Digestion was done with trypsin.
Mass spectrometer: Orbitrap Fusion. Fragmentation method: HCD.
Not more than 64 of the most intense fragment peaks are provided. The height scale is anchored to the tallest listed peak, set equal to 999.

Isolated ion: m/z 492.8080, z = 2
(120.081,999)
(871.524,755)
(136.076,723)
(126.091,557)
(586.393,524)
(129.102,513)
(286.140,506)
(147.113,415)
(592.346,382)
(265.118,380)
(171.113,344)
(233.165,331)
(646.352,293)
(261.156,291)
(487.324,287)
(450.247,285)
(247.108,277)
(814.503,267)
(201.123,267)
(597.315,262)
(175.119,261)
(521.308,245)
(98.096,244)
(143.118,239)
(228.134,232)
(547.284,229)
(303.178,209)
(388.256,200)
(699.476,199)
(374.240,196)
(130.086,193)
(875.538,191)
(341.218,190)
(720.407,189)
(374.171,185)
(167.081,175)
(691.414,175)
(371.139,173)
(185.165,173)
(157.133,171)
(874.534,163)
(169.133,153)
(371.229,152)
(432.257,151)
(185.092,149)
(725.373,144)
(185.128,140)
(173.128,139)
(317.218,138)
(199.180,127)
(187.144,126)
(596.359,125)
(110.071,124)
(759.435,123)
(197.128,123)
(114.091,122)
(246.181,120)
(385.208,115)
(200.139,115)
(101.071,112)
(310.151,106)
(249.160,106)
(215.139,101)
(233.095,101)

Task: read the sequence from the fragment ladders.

At charge 2+, a precursor m/z of 492.8080 gives a neutral mass of 983.601 Da.

Beginning at water plus a proton (19.018), read the y ions from the C-terminus:
y1 147.113: +128.095 = K
y2 246.181: +99.068 = V
y3 317.218: +71.037 = A
y4 388.256: +71.038 = A
y5 487.324: +99.068 = V
y6 586.393: +99.069 = V
y7 699.476: +113.083 = L/I
y8 814.503: +115.027 = D
y9 871.524: +57.021 = G
Last y -> MH+ (whole peptide): 113.08 = L/I

Take a proton (1.007) as the start and read the b series from the N-terminus:
b2 171.113: +170.106 = a gap that fits A + V, or G + L/I (order open)
b3 286.140: +115.027 = D

The spectrum is assigned to IGDIVVAAVK, calculated mass 983.602 Da. The ladders do not distinguish L from I.

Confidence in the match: 99%
Peaks accounted for:
| m/z | ion |
|---|---|
| 129.102 | y(1)-H2O |
| 130.086 | y(1)-NH3 |
| 143.118 | a(2) |
| 147.113 | y(1) |
| 171.113 | b(2) |
| 246.181 | y(2) |
| 286.140 | b(3) |
| 317.218 | y(3) |
| 341.218 | int(VVAA) |
| 371.229 | y(4)-NH3 |
| 385.208 | int(GDIV) |
| 388.256 | y(4) |
| 487.324 | y(5) |
| 586.393 | y(6) |
| 699.476 | y(7) |
| 814.503 | y(8) |
| 871.524 | y(9) |